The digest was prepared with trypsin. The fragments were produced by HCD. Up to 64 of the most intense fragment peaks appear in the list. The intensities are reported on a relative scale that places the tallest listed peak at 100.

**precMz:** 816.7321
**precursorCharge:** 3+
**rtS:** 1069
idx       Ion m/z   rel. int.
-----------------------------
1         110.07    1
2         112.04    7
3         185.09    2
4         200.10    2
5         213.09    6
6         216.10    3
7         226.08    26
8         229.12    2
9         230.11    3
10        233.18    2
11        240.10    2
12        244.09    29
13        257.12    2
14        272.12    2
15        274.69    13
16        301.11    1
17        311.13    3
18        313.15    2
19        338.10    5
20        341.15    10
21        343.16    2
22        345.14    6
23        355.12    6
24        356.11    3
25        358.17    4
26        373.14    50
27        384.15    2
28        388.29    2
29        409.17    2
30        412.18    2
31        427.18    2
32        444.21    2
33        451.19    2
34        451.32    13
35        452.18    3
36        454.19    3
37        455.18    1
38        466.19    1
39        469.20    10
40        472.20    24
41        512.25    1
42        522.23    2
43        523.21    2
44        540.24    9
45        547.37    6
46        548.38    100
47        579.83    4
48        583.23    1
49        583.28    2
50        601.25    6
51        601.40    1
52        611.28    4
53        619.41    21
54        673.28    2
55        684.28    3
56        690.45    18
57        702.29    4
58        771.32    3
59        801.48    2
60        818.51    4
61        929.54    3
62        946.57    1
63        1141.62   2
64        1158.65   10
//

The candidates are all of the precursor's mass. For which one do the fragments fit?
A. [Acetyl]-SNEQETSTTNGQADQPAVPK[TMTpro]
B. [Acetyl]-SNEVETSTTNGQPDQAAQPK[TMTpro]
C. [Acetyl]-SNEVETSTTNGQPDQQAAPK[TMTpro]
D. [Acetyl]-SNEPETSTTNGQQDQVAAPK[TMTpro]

Answer: C

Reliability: very strong, 99%
Annotated peaks:
  185.09 internal PD-28
  200.10 internal QA
  213.09 internal PD
  216.10 a2
  226.08 b2-18
  229.12 internal EV
  244.09 b2
  257.12 internal QQ
  274.69 y2(2+)
  341.15 internal QPD
  343.16 internal NEV
  345.14 a3
  355.12 b3-18
  356.11 b3-17
  373.14 b3
  444.21 a4
  451.32 y1
  454.19 b4-18
  455.18 b4-17
  469.20 internal QPDQ
  472.20 b4
  540.24 internal PDQQA
  548.38 y2
  579.83 y8(2+)
  583.23 b5-18
  601.25 b5
  601.40 y3-18
  611.28 internal PDQQAA
  619.41 y3
  684.28 b6-18
  690.45 y4
  702.29 b6
  771.32 b7-18
  801.48 y5-17
  818.51 y5
  929.54 y6-17
  946.57 y6
  1141.62 y8-17
  1158.65 y8